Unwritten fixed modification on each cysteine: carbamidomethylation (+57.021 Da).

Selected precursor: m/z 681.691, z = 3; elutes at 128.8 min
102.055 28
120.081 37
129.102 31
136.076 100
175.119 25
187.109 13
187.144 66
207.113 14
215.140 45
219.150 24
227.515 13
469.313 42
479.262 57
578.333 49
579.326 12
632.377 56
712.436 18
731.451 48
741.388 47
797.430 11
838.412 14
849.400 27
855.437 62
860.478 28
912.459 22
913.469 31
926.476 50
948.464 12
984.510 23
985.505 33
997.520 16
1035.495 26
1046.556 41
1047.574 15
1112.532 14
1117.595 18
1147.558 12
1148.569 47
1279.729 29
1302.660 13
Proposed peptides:
1. KGALVYVEADAANYVFE[+14.0157]R[+14.0157] | fairly confident
Monoisotopic mass: 2042.0473 Da
Share of listed intensity explained: 57%
Backbone bonds with an ion: 11 of 17
From protein: Single-stranded DNA-binding protein RIM1, mitochondrial (RIM1, P32445)
Annotation:
imm(E)	102.055
b3-H2O++	120.081
imm(Y)	136.076
b5	469.313
y3	479.262
y4	578.333
b6	632.377
b7	731.451
y5	741.388
y6-NH3	838.412
y6	855.437
b8	860.478
y7	926.476
y8	997.520
b10	1046.556
y9	1112.532
b11	1117.595
b13	1302.660

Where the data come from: Sample species: Saccharomyces cerevisiae. Enzymatic digestion was performed using trypsin. Source instrument: Orbitrap Exploris 480.